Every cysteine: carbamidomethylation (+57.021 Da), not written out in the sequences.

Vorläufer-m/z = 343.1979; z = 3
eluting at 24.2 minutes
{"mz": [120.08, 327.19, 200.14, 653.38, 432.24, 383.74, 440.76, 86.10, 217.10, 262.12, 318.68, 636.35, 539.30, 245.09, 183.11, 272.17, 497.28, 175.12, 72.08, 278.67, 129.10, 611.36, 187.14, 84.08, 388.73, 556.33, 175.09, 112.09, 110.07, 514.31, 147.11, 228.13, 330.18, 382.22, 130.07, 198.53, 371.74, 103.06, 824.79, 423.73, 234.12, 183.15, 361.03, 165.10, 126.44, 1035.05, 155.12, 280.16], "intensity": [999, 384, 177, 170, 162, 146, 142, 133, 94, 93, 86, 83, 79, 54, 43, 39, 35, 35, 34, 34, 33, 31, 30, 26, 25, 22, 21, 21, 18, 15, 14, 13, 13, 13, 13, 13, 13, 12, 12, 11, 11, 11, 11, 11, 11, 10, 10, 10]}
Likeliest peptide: FNLPGARPR
Confidence: 99%
Formula: C46H74N16O11; Calculated monoisotopic mass: 1026.5723 Da; Mass error: -0.4 ppm; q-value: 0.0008; Cleavage: one end was not made by the enzyme; Residues the ladder does not order: G5-R7
Marked peaks: immonium L/I (86.10), immonium R-NH3 (112.09), immonium F (120.08), y1 (175.12), NL-CO internal (200.14), NL internal (228.13), a2 (234.12), b2-NH3 (245.09), b2 (262.12), y2 (272.17), y5++ (278.67), y6-NH3++ (318.68), y6++ (327.19), PGAR internal (382.22), y7++ (383.74), y8-NH3++ (432.24), y8++ (440.76), y5-NH3 (539.30), y5 (556.33), y6-NH3 (636.35), y6 (653.38)

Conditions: Organism of origin: Sordaria macrospora. Conditions of this sample: strain: R19027 (wild type); genotype: wild type; genome: PRJNA391581; material: mycelium; time: 7 days; medium: BMM liquid medium; method: trypsin digestion, pH 8. The protease here was trypsin.